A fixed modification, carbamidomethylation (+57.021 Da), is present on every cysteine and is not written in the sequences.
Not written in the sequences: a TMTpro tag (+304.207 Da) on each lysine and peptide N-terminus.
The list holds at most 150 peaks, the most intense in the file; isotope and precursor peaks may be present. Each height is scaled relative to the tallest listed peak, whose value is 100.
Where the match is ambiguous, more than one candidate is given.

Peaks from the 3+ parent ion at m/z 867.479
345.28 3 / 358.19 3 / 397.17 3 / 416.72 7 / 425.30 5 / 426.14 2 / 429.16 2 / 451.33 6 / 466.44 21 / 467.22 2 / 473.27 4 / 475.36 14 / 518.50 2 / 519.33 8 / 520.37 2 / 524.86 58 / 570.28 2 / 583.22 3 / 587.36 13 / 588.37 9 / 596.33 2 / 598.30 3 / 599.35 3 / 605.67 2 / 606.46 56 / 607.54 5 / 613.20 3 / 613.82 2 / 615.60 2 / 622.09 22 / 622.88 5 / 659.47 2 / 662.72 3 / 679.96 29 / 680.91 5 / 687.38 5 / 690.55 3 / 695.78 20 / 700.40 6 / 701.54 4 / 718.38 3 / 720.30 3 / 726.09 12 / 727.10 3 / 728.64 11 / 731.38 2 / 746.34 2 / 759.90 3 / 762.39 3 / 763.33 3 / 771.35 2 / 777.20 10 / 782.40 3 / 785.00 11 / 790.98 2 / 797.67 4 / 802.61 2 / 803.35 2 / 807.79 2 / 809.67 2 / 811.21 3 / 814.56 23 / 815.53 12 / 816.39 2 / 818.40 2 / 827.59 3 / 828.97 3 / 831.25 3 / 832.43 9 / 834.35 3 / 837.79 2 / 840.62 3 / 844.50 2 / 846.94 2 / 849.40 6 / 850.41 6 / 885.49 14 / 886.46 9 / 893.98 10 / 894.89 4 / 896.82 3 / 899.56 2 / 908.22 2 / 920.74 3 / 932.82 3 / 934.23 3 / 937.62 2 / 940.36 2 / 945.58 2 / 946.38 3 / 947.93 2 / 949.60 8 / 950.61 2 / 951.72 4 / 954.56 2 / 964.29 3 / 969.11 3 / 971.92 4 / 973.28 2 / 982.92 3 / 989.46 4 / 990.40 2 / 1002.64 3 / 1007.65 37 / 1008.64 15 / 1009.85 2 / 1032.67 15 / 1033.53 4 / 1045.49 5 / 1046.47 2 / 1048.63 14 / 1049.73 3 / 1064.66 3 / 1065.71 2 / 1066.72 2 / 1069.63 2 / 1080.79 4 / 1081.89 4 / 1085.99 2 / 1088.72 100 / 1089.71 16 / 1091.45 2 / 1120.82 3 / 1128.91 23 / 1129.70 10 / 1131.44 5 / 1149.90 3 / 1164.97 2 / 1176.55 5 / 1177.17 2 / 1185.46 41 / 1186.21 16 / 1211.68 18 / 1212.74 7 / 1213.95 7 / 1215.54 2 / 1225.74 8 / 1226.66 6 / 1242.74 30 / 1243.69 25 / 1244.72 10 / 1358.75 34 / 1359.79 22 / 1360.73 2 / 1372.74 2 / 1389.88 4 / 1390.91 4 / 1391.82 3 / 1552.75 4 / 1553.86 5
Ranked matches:
1. DVPFSVVYFPLFANLNQLGR | 99%
Modifications: only the fixed ones
Bond coverage: 15 of 19
Protein's organism: Homo sapiens
Order taken from the database: D1-V2, P3-S5, G19-R20
Marked peaks: 345.28: y3 | 473.27: y4 | 475.36: b6 2+ | 519.33: b2 | 520.37: b2 13C | 524.86: b7 2+ | 587.36: y5 | 606.46: b8 2+ | 622.09: y11 2+ | 679.96: b9 2+ | 695.78: y12 2+ | 700.40: y6 | 728.64: b10 2+ | 777.20: y13 2+ | 785.00: b11 2+ | 814.56: y7 | 815.53: y7 13C | 832.43: b5-H2O | 850.41: b5 | 885.49: y8 | 886.46: y8 13C | 893.98: b13 2+ | 949.60: b6 | 950.61: b6 13C | 1007.65: b15 2+ | 1032.67: y9 | 1033.53: y9 13C | 1048.63: b7 | 1049.73: b7 13C | 1128.91: b17 2+ | 1185.46: b18 2+ | 1211.68: b8 | 1212.74: b8 13C | 1242.74: y11 | 1243.69: y11 13C | 1358.75: b9 | 1359.79: b9 13C | 1389.88: y12

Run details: The sample originates from Homo sapiens. Recorded for this sample: material: retina (macular punch inferior to fovea); mixed in multiplex: post-mortem interval 12 h and 18 h, 7 donors; fraction: high pH fraction 40% acetonitrile. Protease used: trypsin. Tandem mass spectra were obtained on Orbitrap Eclipse by means of CID fragmentation. Fragment masses are of low resolution, good to about 0.5 m/z.